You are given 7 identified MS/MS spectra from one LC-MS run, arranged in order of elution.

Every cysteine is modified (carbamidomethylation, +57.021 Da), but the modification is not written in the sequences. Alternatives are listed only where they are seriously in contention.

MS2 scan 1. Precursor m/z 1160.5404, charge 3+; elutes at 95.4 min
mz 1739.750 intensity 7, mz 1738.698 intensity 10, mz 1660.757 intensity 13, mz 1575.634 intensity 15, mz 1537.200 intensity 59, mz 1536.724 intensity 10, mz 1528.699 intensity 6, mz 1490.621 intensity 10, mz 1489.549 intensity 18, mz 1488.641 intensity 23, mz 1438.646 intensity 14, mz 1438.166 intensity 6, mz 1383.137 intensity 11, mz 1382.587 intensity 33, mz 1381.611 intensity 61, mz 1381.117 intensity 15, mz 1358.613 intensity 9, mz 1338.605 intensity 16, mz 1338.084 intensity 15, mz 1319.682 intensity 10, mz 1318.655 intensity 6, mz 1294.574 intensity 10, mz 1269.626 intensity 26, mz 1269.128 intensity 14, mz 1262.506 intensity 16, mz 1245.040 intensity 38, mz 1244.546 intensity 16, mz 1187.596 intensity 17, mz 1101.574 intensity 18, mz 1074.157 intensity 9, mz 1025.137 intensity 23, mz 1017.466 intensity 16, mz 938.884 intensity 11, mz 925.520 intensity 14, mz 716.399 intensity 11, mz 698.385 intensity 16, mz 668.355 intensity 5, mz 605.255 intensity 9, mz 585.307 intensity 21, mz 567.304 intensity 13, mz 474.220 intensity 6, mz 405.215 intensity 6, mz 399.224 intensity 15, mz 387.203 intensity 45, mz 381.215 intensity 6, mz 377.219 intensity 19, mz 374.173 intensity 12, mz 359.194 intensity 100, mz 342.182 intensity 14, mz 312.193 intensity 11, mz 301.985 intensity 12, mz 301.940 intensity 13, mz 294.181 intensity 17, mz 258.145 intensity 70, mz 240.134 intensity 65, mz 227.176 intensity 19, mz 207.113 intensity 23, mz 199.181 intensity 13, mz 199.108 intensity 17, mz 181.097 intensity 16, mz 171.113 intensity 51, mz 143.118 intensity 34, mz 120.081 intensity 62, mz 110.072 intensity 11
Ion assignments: 359.19 y3; 474.22 y4; 605.26 y5; 1262.51 y11; 1575.63 y14; 1738.70 y15; 1245.04 y23 2+; 1294.57 y24 2+; 1338.08 y25 2+; 1381.61 y26 2+; 1438.17 y27 2+; 1537.20 y29 2+; 1074.16 y30 3+; 171.11 b2; 258.15 b3; 405.22 b4; 716.40 b7; 1528.70 y29-NH3 2+; 240.13 b3-H2O; 387.20 b4-H2O; 585.31 b6-H2O; 698.39 b7-H2O; 143.12 a2; 377.22 a4; 181.10 internal PT-H2O; 199.11 internal PT; 294.18 internal PTI-H2O; 312.19 internal PTI; 399.22 internal PTIS; 110.07 immonium H; 120.08 immonium F
Sequence: GLSFPTISSVGSN(+0.98)AAVIHYSPEPEACAEMDPDK via the M+2 peak, fairly high

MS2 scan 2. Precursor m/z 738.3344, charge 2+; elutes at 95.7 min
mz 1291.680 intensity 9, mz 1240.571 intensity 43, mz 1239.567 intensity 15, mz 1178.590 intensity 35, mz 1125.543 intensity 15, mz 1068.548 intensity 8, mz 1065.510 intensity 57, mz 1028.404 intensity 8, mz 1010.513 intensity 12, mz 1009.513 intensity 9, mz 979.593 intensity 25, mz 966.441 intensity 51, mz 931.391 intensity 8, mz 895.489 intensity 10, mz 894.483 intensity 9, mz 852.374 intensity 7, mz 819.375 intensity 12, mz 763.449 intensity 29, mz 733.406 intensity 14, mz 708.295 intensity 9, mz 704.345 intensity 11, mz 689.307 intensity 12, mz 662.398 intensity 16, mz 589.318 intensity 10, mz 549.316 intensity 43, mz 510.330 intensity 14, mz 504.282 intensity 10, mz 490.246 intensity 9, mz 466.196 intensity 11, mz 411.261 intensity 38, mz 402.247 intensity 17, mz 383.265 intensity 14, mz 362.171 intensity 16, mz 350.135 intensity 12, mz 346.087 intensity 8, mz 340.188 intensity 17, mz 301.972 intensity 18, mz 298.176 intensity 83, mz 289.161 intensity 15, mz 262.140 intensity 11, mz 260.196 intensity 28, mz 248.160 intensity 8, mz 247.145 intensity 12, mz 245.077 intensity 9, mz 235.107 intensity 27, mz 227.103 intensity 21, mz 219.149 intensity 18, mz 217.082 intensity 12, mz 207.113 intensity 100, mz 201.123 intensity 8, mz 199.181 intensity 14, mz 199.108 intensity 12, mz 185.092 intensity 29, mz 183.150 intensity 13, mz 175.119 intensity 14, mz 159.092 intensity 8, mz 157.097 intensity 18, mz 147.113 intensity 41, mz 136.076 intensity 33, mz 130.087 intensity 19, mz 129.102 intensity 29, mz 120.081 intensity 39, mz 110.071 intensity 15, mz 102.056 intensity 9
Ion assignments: 175.12 y1; 289.16 y2; 402.25 y3; 549.32 y4; 662.40 y5; 763.45 y6; 894.48 y7; 1009.51 y8; 1239.57 y10; 235.11 b2; 350.14 b3; 207.11 a2; 346.09 internal DDD; 120.08 immonium F; 895.49 y7 iso1; 1010.51 y8 iso1; 1240.57 y10 iso1
Sequence: SFDDDMTIFINR via the M+2 peak, fairly high

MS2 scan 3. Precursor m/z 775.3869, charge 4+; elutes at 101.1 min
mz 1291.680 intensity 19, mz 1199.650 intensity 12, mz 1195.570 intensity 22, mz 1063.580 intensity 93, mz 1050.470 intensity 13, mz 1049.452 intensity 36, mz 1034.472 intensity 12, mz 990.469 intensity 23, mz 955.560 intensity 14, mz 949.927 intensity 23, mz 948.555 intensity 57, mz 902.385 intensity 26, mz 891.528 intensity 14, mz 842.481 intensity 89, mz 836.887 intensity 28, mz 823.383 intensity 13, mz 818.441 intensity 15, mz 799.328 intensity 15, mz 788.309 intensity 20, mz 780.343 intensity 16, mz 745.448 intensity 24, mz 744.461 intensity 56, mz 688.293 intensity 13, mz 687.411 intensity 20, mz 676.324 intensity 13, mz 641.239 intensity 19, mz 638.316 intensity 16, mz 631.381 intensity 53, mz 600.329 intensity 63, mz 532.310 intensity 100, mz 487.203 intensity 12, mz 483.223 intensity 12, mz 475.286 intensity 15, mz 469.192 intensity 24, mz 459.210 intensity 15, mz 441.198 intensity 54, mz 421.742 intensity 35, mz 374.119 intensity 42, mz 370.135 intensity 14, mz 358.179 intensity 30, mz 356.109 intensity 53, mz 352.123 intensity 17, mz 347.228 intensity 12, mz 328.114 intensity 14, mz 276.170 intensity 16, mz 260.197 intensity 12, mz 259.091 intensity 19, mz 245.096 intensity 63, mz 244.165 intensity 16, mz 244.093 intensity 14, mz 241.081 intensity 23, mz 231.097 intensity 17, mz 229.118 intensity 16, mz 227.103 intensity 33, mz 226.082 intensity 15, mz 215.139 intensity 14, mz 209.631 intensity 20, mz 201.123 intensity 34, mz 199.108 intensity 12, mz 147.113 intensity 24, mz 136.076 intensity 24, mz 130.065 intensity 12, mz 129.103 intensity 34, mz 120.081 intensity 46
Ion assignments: 147.11 y1; 244.17 y2; 842.48 y7; 421.74 y7 2+; 955.56 y8; 1199.65 y10; 600.33 y10 2+; 276.17 b2; 780.34 b13 2+; 836.89 b14 2+; 949.93 b16 2+; 129.10 y1-H2O; 328.11 internal PDD; 358.18 internal PM(+15.99)L; 441.20 internal PDDL; 120.08 immonium F; 136.08 immonium Y
Sequence: FKSPDEHPFFPDDLPEPM(+15.99)LPPLQYPK via the M+1 peak, fairly high

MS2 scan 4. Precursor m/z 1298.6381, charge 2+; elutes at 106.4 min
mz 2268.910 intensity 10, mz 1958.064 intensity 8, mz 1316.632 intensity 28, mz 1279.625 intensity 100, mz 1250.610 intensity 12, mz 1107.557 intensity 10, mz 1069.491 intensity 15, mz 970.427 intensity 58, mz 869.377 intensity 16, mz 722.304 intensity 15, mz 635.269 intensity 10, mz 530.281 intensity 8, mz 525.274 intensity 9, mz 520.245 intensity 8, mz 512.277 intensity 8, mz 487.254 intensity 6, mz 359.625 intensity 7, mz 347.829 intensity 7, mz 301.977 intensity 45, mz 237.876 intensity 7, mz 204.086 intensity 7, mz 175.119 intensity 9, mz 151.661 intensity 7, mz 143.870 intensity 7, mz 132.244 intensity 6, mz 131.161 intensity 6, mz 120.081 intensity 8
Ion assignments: 175.12 y1; 520.25 y5; 635.27 y6; 722.30 y7; 869.38 y8; 970.43 y9; 1069.49 y10; 1279.63 y12; 530.28 b5; 1316.63 b12; 512.28 b5-H2O; 120.08 immonium F
Sequence: TLSIDLDEDSNLPIVTFSDNSGSR via the M+1 peak, fairly high

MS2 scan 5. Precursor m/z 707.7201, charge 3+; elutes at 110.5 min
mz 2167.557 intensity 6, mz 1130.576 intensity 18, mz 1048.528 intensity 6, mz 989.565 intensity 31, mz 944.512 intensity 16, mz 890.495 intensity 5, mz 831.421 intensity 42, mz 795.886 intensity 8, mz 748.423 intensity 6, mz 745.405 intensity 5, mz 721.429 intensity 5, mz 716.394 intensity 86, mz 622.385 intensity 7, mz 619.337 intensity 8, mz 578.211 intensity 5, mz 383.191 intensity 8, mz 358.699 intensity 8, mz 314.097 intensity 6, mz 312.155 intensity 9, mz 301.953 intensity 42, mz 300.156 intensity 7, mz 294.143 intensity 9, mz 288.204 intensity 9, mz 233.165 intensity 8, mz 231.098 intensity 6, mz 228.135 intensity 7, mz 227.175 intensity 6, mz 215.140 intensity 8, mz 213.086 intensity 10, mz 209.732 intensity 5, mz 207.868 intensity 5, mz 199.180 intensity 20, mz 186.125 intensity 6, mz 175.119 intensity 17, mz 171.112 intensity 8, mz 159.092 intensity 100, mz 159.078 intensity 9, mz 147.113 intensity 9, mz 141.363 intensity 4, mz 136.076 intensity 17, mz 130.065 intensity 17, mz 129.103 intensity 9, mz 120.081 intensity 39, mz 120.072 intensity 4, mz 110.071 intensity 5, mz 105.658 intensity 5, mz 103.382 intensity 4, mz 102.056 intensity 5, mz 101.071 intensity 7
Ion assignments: 175.12 y1; 288.20 y2; 619.34 y5; 716.39 y6; 358.70 y6 2+; 831.42 y7; 944.51 y8; 1130.58 y9; 748.42 b7; 989.57 b9; 213.09 internal DP; 231.10 internal TE; 300.16 internal PTT; 101.07 immonium Q; 102.06 immonium E; 110.07 immonium H; 159.09 immonium W
Sequence: VPVHIMALQWLDPTTELR via the M+2 peak, fairly high

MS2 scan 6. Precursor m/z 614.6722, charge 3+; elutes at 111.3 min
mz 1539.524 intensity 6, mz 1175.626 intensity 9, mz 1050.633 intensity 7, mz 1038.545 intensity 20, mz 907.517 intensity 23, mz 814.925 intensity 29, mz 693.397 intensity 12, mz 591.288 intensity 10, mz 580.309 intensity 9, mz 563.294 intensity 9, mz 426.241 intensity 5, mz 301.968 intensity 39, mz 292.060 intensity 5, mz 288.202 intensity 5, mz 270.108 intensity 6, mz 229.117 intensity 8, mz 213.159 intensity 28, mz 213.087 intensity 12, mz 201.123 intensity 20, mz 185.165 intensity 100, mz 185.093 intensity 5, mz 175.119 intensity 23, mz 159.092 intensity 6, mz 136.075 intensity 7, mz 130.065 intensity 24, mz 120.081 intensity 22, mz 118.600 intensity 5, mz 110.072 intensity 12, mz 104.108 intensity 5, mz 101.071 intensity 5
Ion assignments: 175.12 y1; 288.20 y2; 580.31 y4; 693.40 y5; 907.52 y7; 1175.63 y9; 814.93 y14 2+; 213.16 b2; 185.17 a2; 185.09 internal PD-CO; 213.09 internal PD; 270.11 internal PDG; 591.29 internal PDGLAH; 110.07 immonium H; 136.08 immonium Y
Sequence: VLPDGLAHMTLLEYLR via the M+1 peak, high

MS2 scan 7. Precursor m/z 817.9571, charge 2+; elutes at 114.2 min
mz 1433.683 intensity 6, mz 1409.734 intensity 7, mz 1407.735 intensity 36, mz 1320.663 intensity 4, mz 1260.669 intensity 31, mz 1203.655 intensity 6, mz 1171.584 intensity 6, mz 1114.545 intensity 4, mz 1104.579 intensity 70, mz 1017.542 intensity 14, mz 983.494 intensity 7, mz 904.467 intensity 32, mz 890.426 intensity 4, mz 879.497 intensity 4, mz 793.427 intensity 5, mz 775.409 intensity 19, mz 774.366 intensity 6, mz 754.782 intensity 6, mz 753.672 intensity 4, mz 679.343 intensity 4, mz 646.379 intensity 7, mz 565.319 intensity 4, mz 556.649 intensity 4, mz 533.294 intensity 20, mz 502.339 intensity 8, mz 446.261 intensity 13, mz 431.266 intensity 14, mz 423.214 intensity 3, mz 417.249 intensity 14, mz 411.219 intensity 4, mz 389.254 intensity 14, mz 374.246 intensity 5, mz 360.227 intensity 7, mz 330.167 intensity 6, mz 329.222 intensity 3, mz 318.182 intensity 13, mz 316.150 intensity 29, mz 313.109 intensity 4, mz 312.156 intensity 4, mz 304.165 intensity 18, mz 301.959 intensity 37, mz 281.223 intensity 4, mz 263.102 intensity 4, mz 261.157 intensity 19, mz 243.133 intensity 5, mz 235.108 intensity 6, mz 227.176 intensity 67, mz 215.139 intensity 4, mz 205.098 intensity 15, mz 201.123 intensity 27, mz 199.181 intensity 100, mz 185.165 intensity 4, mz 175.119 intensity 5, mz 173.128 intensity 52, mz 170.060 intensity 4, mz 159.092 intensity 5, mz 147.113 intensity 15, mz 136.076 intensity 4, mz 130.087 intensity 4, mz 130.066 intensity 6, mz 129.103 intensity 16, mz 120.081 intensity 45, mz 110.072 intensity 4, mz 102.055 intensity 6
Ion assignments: 147.11 y1; 446.26 y4; 533.29 y5; 646.38 y6; 904.47 y8; 1017.54 y9; 1104.58 y10; 1203.66 y11; 1260.67 y12; 1407.74 y13; 227.18 b2; 374.25 b3; 431.27 b4; 129.10 y1-H2O; 130.09 y1-NH3; 199.18 a2; 173.13 internal SL-CO; 201.12 internal SL; 205.10 internal FG; 215.14 internal LE-CO; 243.13 internal LE; 304.17 internal FGV; 312.16 internal SLE-H2O; 318.18 internal IFG; 330.17 internal SLE; 417.25 internal IFGV; 102.06 immonium E; 120.08 immonium F
Sequence: IIFGVSLEELSGLEK via the M+1 peak, high

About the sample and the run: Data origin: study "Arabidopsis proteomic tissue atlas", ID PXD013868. Derived from Arabidopsis thaliana. Tissues homogenized, trypsin digested; full proteome fractionated by hydrophilic strong anion exchange (24 fractions), phosphopeptides IMAC-enriched and basic RP fractionated; native SEC (Superose 6, 80 fractions); DDA on Q Exactive HF. Experimental condition: strain: Columbia-0; genotype: wild type. Proteins were subjected to digestion with trypsin. The spectra come from Q Exactive HF, and fragmentation was by HCD.